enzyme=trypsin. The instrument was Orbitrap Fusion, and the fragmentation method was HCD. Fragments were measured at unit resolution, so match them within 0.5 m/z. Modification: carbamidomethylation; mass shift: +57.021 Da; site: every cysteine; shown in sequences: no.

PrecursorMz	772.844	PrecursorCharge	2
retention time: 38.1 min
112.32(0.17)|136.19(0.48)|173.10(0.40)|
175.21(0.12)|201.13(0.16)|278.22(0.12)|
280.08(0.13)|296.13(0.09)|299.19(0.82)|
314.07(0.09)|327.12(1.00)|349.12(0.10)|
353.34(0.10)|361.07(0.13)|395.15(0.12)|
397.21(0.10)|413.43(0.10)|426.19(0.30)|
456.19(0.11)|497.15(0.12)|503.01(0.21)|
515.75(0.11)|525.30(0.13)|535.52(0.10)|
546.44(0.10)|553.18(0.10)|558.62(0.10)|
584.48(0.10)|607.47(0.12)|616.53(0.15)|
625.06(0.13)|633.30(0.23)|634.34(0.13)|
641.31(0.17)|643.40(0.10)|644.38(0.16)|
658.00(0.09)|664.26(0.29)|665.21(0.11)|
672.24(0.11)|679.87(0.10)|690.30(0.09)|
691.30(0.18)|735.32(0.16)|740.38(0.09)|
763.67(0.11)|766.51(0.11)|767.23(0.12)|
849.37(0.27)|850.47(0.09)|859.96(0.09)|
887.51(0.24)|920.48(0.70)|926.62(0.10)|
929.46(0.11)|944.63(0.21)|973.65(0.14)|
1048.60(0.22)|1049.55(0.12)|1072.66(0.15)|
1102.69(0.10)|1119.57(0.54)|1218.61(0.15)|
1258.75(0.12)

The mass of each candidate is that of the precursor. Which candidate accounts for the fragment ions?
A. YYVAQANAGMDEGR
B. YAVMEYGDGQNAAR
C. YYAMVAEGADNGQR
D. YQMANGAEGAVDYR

(A)

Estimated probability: 0.99
Peak assignments: 327.12: b2, 299.19: a2, 920.48: y9, 1119.57: y11, 426.19: b3, 664.26: y6, 849.37: y8, 1048.60: y10, 691.30: y13++, 735.32: y7, 1218.61: y12, 361.07: y3, 1049.55: y10 isotope, 175.21: y1, 497.15: b4, 665.21: y6 isotope, 850.47: y8 isotope